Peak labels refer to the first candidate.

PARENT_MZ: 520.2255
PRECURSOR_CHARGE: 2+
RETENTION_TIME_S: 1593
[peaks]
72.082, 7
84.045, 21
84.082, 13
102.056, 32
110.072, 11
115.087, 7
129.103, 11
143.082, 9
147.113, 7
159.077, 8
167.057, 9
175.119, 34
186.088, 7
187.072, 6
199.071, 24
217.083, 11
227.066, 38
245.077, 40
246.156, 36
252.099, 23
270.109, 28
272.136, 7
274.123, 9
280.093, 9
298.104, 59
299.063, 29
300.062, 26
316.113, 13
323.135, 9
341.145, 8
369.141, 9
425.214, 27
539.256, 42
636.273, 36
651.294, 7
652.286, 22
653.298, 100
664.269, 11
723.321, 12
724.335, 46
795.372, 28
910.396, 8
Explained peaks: 653.30 = y5, 298.10 = b3-H2O, 724.34 = y6, 245.08 = b2, 227.07 = b2-H2O, 246.16 = y2, 636.27 = y5-NH3, 175.12 = y1, 102.06 = a1, 795.37 = y7, 84.05 = imm(E-H2O), 316.11 = b3, 217.08 = a2, 143.08 = int. AA, 369.14 = b4-H2O, 159.08 = int. DA-CO, 910.40 = y8, 115.09 = int. AA-CO, 187.07 = int. DA
Suggested sequence: EDAAEDYAR 0.90
Modifications: none; Elemental formula: C42H62N12O19; Mass error: +10.6 ppm; Matched intensity: 60%; Bonds covered: 6 of 8; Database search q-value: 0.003; Specificity: one end was not made by the enzyme; Residues whose order the peaks leave open: E5-Y7

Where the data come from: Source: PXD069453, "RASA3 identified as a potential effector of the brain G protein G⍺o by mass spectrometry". The biological source of the sample is Mus musculus. Conditions of this sample: material: whole brain lysate immunoprecipitate; treatment: control IgG IP; extract: gel plug in-gel tryptic digest. The digesting enzyme was trypsin. Instrument of acquisition: Q Exactive Plus.